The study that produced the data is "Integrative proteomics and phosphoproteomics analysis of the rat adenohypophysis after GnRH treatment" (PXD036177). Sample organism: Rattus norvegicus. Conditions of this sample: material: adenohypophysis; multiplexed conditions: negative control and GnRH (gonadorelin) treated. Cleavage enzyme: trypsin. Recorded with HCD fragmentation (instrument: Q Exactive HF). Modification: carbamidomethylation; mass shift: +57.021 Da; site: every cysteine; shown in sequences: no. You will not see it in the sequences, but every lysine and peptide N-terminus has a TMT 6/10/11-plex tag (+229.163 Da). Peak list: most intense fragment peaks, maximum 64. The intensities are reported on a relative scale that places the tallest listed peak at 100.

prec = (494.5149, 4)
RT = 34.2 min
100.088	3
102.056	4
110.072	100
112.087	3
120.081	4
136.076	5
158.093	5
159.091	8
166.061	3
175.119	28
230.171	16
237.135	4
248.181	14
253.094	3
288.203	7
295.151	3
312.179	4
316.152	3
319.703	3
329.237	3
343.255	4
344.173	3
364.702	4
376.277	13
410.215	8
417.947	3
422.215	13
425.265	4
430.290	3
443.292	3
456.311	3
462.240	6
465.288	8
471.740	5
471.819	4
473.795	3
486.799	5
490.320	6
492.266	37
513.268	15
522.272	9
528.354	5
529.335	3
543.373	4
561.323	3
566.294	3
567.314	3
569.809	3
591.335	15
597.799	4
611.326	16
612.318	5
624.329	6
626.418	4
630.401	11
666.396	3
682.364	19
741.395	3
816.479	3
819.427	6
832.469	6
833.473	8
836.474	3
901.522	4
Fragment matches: 175.119 [y1 +R], 312.179 [y2 +H], 425.265 [y3 +I], 611.326 [y5 +DA], 682.364 [y6 +A], 819.427 [y7 +H], 410.215 [y7^2], 624.329 [y11^2], 462.240 [y12^3 +H], 492.266 [b2 +FD], 591.335 [b3 +V], 364.702 [b4^2 +H], 422.215 [b5^2 +D], 522.272 [b7^2 +VT], 158.093 [y1-NH3], 295.151 [y2-NH3], 513.268 [b7-H2O^2], 569.809 [b8-H2O^2], 237.135 [VH internal], 253.094 [HD internal], 316.152 [DVT internal], 110.072 [immonium H], 112.087 [immonium R-NH3], 120.081 [immonium F], 230.171 [cleaved tag]
Candidates: {"FDVHDVTLHADAIHR": 0.99}
Modifications: only the fixed ones
Calculated monoisotopic mass: 1974.0274 Da
Error: +1.5 ppm
Backbone bonds with an ion: 11 of 14
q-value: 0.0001
Precursor neutral mass: 1974.030 Da